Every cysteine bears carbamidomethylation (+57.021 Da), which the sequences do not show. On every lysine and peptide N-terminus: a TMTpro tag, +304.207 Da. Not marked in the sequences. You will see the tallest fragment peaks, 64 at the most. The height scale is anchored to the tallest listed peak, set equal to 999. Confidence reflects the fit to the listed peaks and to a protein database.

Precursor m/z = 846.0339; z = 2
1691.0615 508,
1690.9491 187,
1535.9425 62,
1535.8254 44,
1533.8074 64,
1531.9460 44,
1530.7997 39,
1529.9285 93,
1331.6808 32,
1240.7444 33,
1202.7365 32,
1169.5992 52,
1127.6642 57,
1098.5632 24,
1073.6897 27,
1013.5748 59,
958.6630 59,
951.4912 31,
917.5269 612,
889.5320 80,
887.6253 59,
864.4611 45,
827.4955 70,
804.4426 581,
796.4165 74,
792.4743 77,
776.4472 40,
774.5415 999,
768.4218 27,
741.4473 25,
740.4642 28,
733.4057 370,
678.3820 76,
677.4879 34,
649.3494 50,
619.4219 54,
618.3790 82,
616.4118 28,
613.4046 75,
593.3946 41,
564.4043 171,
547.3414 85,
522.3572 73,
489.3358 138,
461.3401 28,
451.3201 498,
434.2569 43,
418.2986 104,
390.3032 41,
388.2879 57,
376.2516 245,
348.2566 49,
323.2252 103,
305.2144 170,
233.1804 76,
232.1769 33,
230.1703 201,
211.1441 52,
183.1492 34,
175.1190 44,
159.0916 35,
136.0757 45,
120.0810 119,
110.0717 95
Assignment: AIEDAIPLIK [99%]
Chemical formula: C66[13C]14H137N13[15N]4O21; Theoretical neutral mass: 1690.0526 Da; Mass error: +0.4 ppm; Backbone bonds with an ion: 9 of 9; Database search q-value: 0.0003; Protein: Alpha-2-macroglobulin-like protein 1 (LOC103063139, A0A9F5J6T7); Residues: 161-170; Protein's organism: Python bivittatus
Fragment assignments: y1 = 451.3201, y2 = 564.4043, y3 = 677.4879, y4 = 774.5415, y5 = 887.6253, y6 = 958.6630, y7 = 1073.6897, y8 = 1202.7365, b1 = 376.2516, b2 = 489.3358, b3 = 618.3790, b4 = 733.4057, b5 = 804.4426, b6 = 917.5269, b8 = 1127.6642, b9 = 1240.7444, a1 = 348.2566, a2 = 461.3401, a5 = 776.4472, a6 = 889.5320, precursor = 1691.0615, int. IP-CO = 183.1492, int. IP = 211.1441, tag ion = 305.2144

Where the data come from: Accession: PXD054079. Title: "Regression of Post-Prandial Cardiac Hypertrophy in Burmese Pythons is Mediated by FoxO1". Species sampled: Python bivittatus. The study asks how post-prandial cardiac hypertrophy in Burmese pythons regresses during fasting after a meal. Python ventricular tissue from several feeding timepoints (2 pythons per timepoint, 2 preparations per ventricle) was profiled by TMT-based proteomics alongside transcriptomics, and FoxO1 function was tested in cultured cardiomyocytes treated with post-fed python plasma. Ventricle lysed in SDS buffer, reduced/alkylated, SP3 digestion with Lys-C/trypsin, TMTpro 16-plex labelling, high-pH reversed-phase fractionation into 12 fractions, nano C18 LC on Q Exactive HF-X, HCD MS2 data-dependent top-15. Digestion protease: trypsin. The experiment used Q Exactive HF-X as its mass spectrometer. The software merged each recognised isotope cluster into one peak at charge 1.